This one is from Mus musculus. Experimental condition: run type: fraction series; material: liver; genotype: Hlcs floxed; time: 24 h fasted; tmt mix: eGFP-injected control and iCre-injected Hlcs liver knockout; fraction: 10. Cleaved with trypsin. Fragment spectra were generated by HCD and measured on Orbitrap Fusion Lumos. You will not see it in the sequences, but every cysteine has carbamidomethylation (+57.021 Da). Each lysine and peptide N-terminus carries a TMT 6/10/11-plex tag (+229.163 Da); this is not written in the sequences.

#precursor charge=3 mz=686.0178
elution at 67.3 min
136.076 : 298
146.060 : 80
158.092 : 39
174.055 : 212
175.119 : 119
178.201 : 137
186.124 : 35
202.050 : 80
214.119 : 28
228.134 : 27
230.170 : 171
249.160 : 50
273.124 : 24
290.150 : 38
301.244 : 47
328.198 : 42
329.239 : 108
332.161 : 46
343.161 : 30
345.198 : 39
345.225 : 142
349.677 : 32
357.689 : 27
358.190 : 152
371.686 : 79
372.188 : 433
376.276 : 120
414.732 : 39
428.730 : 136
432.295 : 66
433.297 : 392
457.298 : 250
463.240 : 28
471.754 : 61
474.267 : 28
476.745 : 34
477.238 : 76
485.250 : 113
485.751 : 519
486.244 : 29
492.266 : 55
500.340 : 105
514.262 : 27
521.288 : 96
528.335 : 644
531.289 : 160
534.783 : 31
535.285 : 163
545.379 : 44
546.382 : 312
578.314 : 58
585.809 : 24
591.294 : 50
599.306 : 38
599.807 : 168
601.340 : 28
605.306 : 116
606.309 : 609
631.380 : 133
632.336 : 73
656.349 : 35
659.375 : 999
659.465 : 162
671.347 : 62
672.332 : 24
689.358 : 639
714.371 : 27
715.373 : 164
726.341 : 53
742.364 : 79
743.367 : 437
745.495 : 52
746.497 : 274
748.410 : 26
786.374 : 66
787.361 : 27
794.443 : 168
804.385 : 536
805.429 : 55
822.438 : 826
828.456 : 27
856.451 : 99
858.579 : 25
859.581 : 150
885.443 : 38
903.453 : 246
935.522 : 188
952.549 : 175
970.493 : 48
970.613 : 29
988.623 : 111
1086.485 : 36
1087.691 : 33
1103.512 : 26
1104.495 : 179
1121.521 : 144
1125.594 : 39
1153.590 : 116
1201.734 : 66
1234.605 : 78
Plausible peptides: {"VQAMYIW(+31.99)VDGTGEGLR": "very likely"}
Chemical formula: C88[13C]4H143N22[15N]O28S | Calculated mass: 2055.0298 Da | Explained intensity: 49% | Bond coverage: 14 of 15 | Protein's organism: Mus musculus | Neutral mass: 2055.032 Da
Ions assigned:
y1: 175.119
y3: 345.225
y4: 474.267
y5: 531.289
y6: 632.336
y7: 689.358
y8: 804.385
y9: 903.453
y10: 1121.521
y11: 1234.605
b1: 329.239
b2: 457.298
b3: 528.335
b4: 659.375
b5: 822.438
b6: 935.522
b7: 1153.590
y1-NH3: 158.092
y3-NH3: 328.198
y5-NH3: 514.262
y7-H2O: 671.347
y7-NH3: 672.332
y8-H2O: 786.374
y8-NH3: 787.361
y9-H2O: 885.443
y10-H2O: 1103.512
y10-NH3: 1104.495
a1: 301.244
a3: 500.340
a4: 631.380
a5: 794.443
a7: 1125.594
internal-IW(+31.99): 332.161
Y immonium: 136.076
whole tag: 230.170